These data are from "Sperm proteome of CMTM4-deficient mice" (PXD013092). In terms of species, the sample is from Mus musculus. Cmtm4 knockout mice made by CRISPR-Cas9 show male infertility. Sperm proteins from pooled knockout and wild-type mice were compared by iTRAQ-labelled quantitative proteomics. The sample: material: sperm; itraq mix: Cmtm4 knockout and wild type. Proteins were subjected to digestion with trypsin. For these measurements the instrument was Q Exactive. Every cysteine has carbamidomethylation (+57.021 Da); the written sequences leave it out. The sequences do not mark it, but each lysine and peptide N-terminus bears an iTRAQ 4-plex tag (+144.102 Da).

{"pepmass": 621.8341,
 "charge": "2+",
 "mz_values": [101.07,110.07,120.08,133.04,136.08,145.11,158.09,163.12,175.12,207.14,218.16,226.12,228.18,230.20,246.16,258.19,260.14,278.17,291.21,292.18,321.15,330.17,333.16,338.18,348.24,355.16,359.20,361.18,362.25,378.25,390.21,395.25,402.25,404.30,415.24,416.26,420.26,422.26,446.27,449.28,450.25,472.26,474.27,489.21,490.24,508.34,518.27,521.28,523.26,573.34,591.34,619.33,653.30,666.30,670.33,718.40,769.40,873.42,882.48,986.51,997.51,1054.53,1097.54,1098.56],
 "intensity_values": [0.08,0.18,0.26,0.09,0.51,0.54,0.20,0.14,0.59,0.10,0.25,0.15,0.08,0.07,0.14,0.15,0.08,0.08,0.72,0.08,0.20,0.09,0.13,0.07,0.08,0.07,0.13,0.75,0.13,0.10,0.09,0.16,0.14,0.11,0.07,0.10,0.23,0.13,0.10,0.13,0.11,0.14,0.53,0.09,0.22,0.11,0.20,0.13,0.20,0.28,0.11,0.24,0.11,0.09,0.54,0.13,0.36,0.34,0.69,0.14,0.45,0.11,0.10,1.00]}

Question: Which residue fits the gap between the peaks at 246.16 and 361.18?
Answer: Subtraction gives 115.02, which matches the residue mass of aspartate (D) (115.03).

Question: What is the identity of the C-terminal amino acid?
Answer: Arginine, symbol R.

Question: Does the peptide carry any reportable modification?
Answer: No.

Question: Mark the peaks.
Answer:
175.12 → y1 +R
338.18 → y2 +Y
523.26 → y4 +GQ
670.33 → y5 +F
769.40 → y6 +V
882.48 → y7 +L
997.51 → y8 +D
246.16 → b1 +T
361.18 → b2 +D
474.27 → b3 +L
573.34 → b4 +V
158.09 → y1-NH3
321.15 → y2-NH3
653.30 → y5-NH3
218.16 → a1
446.27 → a3
333.16 → FGQ internal
101.07 → immonium Q
120.08 → immonium F
136.08 → immonium Y
145.11 → cleaved tag

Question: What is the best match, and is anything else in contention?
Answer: TDLVFGQYR (0.99)

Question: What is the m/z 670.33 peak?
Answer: That peak, m/z 670.33, is y5: the last 5 residues (FGQYR), charge 1+.

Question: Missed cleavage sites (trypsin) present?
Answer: None were missed.

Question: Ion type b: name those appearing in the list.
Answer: b1, b2, b3 and b4.